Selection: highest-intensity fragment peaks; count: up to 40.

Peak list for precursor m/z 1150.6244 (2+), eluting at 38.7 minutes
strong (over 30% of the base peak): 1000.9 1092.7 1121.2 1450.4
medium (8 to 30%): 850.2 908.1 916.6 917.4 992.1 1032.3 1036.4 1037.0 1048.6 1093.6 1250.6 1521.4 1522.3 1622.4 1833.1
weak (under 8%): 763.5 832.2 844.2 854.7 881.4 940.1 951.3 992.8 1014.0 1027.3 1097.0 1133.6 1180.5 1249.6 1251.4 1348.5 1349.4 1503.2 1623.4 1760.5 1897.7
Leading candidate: DIAPAPLTATVEPEELLHQQK
Probability: 90%
PTMs: none
Calculated monoisotopic mass: 2299.2060 Da
Mass error: +12.3 ppm
Bond coverage: 12 of 20
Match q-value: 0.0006
Source protein: Glutamate synthase (NADH) large subunit (C8U37_10539, A0A2T5IMV9)
Position in protein: 453-473
Organism: Trichococcus patagoniensis
Precursor neutral mass: 2299.234 Da
Residues whose order the peaks leave open: P4-A5, P6-L7, P13-L17, Q19-K21
Ion assignments: 832.2 = b9-H2O | 850.2 = b9 | 917.4 = y16++ | 951.3 = b10 | 1000.9 = y18++ | 1027.3 = y19-H2O++ | 1032.3 = b11-H2O | 1036.4 = y19++ | 1092.7 = y20++ | 1121.2 = y9 | 1250.6 = y10 | 1349.4 = y11 | 1450.4 = y12 | 1521.4 = y13 | 1522.3 = y13 M+1 | 1622.4 = y14 | 1623.4 = y14 M+1 | 1760.5 = b17 | 1897.7 = b18

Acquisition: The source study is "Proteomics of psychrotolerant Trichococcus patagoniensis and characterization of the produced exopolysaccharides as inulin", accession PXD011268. This sample is of Trichococcus patagoniensis origin. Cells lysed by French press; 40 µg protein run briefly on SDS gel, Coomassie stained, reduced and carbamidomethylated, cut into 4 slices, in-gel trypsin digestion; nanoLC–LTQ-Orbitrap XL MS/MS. Sample details: strain: DSM 18806T; material: cells; treatment: growth at 30 °C; extract: French press lysate, in-gel tryptic digest; fraction: gel slice d. The protease used was trypsin. The peptide ions were fragmented by CID. Expect fragment mass errors of up to 0.5 m/z.